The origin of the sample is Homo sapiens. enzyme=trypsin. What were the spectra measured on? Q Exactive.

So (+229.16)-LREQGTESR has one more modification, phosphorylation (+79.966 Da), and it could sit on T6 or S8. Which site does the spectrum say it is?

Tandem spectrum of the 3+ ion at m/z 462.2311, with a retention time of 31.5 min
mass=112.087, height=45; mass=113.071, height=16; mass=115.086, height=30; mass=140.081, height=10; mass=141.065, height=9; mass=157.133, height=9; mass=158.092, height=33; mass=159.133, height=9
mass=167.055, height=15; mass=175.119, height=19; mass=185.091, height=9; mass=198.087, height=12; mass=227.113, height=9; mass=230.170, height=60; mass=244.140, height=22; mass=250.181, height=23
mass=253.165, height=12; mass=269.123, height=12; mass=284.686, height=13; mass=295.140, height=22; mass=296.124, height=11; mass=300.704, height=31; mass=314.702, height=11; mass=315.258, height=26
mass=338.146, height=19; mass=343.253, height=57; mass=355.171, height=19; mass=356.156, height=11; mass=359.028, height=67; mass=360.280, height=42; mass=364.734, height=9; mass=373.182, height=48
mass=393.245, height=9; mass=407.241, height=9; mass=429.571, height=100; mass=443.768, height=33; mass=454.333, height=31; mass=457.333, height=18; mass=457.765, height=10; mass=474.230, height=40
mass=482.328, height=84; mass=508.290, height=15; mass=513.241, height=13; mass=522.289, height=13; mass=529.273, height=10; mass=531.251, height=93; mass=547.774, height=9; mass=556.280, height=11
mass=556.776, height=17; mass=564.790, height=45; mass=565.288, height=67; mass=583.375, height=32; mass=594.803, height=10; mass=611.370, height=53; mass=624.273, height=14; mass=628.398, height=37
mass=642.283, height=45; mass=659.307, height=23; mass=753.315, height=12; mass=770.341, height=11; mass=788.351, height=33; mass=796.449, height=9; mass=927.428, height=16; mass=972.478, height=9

The modification sits at S8, so the peptide is (+229.16)-LREQGTES(+79.97)R. Ion(s) b6²⁺ at 457.765 and b7²⁺ at 522.289: match for S8, no match for T6.

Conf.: 99%
Identified fragments: {"112.087": "immonium R-NH3", "158.092": "y1-NH3", "175.119": "y1", "230.170": "whole tag", "244.140": "y2-H3PO4", "250.181": "b2²⁺", "314.702": "b3²⁺", "315.258": "a1", "343.253": "b1", "373.182": "y3-H3PO4", "407.241": "b5²⁺", "429.571": "precursor-H3PO4³⁺", "457.765": "b6²⁺", "474.230": "y4-H3PO4", "482.328": "b2-NH3", "522.289": "b7²⁺", "531.251": "y5-H3PO4", "611.370": "b3-NH3", "628.398": "b3", "659.307": "y6-H3PO4", "788.351": "y7-H3PO4", "796.449": "b5-NH3"}